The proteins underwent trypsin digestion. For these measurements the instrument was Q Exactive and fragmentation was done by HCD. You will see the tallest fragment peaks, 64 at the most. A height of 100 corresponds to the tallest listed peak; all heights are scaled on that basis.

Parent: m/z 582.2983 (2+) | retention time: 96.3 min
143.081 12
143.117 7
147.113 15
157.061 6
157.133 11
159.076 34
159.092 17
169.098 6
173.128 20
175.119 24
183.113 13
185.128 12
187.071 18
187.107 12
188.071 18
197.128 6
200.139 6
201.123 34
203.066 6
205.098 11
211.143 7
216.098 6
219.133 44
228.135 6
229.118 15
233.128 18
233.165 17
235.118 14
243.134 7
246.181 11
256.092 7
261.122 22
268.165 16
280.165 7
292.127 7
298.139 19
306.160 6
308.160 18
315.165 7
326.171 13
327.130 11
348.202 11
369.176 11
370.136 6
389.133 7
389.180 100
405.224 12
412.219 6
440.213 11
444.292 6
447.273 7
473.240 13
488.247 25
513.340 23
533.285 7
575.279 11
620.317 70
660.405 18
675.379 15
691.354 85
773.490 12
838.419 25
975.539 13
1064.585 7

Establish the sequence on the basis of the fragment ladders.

The precursor ion (m/z 582.2983, charge 2+) has a neutral mass of 1162.582 Da.

y ions read from the C-terminal end; the starting point is water plus a proton (19.018):
y1 175.119: +156.101 = R
y2 306.160: +131.041 = M
y3 405.224: +99.064 = V
y4 533.285: +128.061 = Q
y5 620.317: +87.032 = S
y6 691.354: +71.037 = A
y7 838.419: +147.065 = F
Difference between MH+ and the last y ion: 325.17 = an open gap

Reading the b ions from the N-terminus, with a proton (1.007) as the start:
b(n) 326.171: +325.164 = an open gap
b(n) 473.240: +147.069 = F

Reading, N- to C-terminus: (325.164 Da)FASQVMR (unresolved stretches are given as masses).

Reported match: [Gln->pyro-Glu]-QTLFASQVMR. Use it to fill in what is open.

The gap of 325.164 is [Gln->pyro-Glu]-QTL, calculated 325.164.
The peptide's calculated mass is 1162.580 Da.

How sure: 0.99
What each peak is: y1+ at 175.119 | y2+ at 306.160 | b3-H2O+ at 308.160 | internal SQV at 315.165 | b3+ at 326.171 | y3+ at 405.224 | b4+ at 473.240 | y4+ at 533.285 | y5+ at 620.317 | y6+ at 691.354 | y7+ at 838.419